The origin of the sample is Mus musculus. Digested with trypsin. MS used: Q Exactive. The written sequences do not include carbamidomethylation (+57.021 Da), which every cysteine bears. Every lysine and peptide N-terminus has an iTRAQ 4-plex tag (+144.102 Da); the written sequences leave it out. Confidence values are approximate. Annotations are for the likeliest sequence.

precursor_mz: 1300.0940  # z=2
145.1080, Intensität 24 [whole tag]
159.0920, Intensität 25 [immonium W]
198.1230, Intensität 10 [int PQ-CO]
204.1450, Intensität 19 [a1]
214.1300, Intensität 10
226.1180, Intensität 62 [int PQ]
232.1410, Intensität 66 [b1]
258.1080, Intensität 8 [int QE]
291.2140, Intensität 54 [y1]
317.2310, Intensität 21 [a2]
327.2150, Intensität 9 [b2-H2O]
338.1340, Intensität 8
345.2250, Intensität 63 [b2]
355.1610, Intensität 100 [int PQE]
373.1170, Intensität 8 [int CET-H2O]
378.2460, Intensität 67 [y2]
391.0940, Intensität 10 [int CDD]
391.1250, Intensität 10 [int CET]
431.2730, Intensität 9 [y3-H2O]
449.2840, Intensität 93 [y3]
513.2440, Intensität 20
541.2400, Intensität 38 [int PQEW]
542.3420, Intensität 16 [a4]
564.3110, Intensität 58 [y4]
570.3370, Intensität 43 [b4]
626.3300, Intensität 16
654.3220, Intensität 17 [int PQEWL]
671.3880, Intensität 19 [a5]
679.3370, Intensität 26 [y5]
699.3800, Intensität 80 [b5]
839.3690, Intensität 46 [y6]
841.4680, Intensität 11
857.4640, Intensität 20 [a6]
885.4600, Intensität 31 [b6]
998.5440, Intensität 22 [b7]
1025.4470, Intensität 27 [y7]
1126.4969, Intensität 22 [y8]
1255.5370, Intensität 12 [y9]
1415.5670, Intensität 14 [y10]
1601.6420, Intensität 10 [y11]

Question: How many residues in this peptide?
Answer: The peptide is 18 residues long.

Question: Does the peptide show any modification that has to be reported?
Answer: No, none to report.

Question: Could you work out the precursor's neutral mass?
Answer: The m/z less the proton mass (1.00728), all multiplied by 2, is 2598.173 Da.

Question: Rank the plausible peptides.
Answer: SLPQEWLWCETWCDDASK (prob. 99%)

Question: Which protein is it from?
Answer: UDP-glucose:glycoprotein glucosyltransferase 1 (Uggt1, Q6P5E4), residues 1467 to 1484.